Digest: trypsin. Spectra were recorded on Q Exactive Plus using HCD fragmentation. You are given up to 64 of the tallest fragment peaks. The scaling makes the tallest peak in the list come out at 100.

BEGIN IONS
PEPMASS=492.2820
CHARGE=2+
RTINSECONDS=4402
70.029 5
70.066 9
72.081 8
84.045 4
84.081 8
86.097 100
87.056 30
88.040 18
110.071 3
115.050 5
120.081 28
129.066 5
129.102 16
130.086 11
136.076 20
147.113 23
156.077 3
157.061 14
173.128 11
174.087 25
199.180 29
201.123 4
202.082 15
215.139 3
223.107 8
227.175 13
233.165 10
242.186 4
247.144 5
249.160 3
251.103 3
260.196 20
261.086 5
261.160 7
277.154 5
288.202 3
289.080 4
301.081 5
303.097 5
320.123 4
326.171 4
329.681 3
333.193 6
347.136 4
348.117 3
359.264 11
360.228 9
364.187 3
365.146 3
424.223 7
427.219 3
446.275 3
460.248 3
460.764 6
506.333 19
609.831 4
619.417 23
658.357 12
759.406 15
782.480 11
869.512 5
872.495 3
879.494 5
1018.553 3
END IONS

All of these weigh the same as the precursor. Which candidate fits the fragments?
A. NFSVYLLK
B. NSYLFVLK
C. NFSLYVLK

Chosen: B (NSYLFVLK).

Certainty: near certain
Fragment assignments:
y1	147.113
y2	260.196
y3	359.264
y4	506.333
y5	619.417
y6	782.480
y7	869.512
b2	202.082
b3	365.146
y1-H2O	129.102
y1-NH3	130.086
y2-H2O	242.186
b3-H2O	347.136
b3-NH3	348.117
a1	87.056
a2	174.087
internal-SY-CO	223.107
internal-LF-CO	233.165
internal-FV	247.144
internal-YL-CO	249.160
internal-SY	251.103
internal-LF	261.160
internal-YL	277.154
internal-LFV	360.228
internal-SYL	364.187
internal-YLF	424.223
imm. V	72.081
imm. K-NH3	84.081
imm. L/I	86.097
imm. F	120.081
imm. Y	136.076